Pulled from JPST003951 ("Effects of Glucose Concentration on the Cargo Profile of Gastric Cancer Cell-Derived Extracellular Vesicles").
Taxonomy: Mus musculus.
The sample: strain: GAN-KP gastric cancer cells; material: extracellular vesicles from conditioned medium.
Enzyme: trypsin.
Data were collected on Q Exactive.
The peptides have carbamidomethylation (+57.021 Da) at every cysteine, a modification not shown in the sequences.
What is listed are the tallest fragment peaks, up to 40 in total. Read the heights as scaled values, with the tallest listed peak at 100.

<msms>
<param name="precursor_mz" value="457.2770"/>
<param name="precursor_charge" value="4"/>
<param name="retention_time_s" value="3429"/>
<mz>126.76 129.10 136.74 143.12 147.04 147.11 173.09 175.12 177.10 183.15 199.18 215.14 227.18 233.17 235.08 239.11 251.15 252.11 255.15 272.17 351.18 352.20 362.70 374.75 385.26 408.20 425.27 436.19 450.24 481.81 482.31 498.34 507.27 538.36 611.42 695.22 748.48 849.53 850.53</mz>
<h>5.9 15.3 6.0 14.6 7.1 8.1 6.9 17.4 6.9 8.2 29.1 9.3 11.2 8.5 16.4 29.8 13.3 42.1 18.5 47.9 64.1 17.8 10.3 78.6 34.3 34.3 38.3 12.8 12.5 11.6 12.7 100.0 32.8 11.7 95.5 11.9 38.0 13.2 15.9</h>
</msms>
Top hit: VNHVGPFLLTHLLLPR [high, 99%]
Modifications: none
Calculated monoisotopic mass: 1825.0727 Da
Backbone bonds with an ion: 11 of 15
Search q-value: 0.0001
Order not fixed by the main ion series: V1-H3, P6-L8
Fragment matches: 175.12 y1, 199.18 LL-CO internal, 215.14 LT internal, 227.18 LL internal, 239.11 TH internal, 251.15 HL internal, 252.11 NH internal, 255.15 y2-NH3, 272.17 y2, 351.18 b3, 352.20 LTH internal, 374.75 y6^2, 385.26 y3, 408.20 NHVG internal, 425.27 y7^2, 450.24 b4, 481.81 y8^2, 482.31 y8^2 M+1, 498.34 y4, 507.27 b5, 611.42 y5, 748.48 y6, 849.53 y7